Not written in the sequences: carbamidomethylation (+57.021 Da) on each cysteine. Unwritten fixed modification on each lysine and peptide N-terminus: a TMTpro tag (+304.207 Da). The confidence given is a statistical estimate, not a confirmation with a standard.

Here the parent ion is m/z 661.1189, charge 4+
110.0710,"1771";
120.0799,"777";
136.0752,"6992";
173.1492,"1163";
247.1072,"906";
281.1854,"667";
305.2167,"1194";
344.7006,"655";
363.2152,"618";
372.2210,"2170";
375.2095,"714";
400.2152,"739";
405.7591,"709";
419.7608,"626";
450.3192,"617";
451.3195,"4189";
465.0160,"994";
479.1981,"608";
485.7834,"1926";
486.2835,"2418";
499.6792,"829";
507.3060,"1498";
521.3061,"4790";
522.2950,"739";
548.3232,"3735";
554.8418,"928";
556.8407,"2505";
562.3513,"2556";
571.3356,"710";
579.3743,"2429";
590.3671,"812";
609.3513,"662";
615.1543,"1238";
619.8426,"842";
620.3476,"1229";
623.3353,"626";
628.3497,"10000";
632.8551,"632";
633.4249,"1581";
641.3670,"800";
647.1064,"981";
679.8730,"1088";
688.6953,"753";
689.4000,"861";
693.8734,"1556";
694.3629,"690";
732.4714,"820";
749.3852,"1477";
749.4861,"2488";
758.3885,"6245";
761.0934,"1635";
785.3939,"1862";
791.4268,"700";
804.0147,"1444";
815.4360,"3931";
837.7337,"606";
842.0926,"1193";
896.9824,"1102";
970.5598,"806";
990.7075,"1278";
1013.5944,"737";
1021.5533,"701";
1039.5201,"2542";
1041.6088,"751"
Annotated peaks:
451.32: y1 +K
579.37: y2 +Q
749.49: y4 +GL
1013.59: y6 +YT
507.31: y6++
372.22: b4++
970.56: b6 +LN
485.78: b6++
1041.61: b7 +A
521.31: b7++
628.35: b9++ +VD
693.87: b10++ +M
758.39: b11++ +E
562.35: y2-NH3
732.47: y4-NH3
554.84: y7-H2O++
363.22: b4-H2O++
419.76: b5-H2O++
619.84: b9-NH3++
749.39: b11-H2O++
110.07: immonium H
136.08: immonium Y
305.22: cleaved tag
620.35: b9-NH3++ isotope
Call: SLHTLNAVDMELYTGLQK
ID confidence: secure
Modified residues: only the fixed ones
Calculated monoisotopic mass: 2640.4442 Da
Precursor mass error: +0.9 ppm
Backbone bonds with an ion: 10 of 17
Protein's organism: Homo sapiens
Precursor neutral mass: 2640.446 Da
Order not fixed by the main ion series: S1-T4, L5-N6, V8-D9, Y13-T14, G15-L16

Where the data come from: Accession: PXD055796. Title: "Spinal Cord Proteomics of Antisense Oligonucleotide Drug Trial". Organism: Homo sapiens. Sample conditions: run type: fraction series; material: spinal cord tissue; extract: high-pH reversed-phase peptide fraction; fraction: 05. Protease used: trypsin. Measured on Orbitrap Astral (HCD).